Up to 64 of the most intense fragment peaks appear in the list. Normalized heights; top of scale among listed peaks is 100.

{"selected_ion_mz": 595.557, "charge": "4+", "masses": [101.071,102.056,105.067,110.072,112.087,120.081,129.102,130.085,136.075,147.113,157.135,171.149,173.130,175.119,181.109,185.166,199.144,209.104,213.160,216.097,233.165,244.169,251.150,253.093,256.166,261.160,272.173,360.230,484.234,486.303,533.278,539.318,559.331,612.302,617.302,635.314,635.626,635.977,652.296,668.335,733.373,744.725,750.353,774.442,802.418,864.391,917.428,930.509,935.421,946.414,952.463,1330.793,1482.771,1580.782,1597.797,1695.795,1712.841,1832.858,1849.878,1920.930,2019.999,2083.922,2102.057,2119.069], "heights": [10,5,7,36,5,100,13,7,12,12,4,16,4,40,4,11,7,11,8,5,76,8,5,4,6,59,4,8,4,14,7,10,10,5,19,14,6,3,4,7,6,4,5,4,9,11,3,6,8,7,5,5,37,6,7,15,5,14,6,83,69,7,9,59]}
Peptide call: FLVVAHDDGRWSLQSEAHRR, 0.99
PTMs: none; Molecular formula: C104H159N35O30; Theoretical neutral mass: 2378.1992 Da; Explained intensity: 78%; Cleavages seen: 10 of 19; Organism: Rattus norvegicus; Residues whose order the peaks leave open: G9-E16, A17-R19
Marked peaks:
| m/z | ion |
|---|---|
| 101.071 | Q immonium |
| 102.056 | E immonium |
| 110.072 | H immonium |
| 112.087 | R-NH3 immonium |
| 120.081 | F immonium |
| 171.149 | internal VV-CO |
| 175.119 | y1 |
| 181.109 | internal AH-CO |
| 185.166 | internal LV-CO |
| 199.144 | internal VV |
| 209.104 | internal AH |
| 213.160 | internal LV |
| 216.097 | internal QS |
| 233.165 | a2 |
| 253.093 | internal HD |
| 261.160 | b2 |
| 360.230 | b3 |
| 533.278 | y13^3+ |
| 539.318 | y4 |
| 617.302 | y15^3+ |
| 733.373 | y12-NH3^2+ |
| 744.725 | y19^3+ |
| 952.463 | y16-NH3^2+ |
| 1482.771 | y12 |
| 1580.782 | y13-NH3 |
| 1597.797 | y13 |
| 1695.795 | y14-NH3 |
| 1712.841 | y14 |
| 1832.858 | y15-NH3 |
| 1849.878 | y15 |
| 1920.930 | y16 |
| 2019.999 | y17 |
| 2102.057 | y18-NH3 |
| 2119.069 | y18 |

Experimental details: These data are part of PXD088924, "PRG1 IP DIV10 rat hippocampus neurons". Taxon: Rattus norvegicus. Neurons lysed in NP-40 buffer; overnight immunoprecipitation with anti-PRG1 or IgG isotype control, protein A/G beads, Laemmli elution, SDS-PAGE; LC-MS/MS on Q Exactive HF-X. Experimental condition: material: primary hippocampal neurons, immunoprecipitate; time: 10 days in vitro. Proteolysis: trypsin. What were the spectra measured on? Q Exactive HF-X. Multiply charged fragments may be listed at their singly charged m/z, since the data were charge-deconvoluted.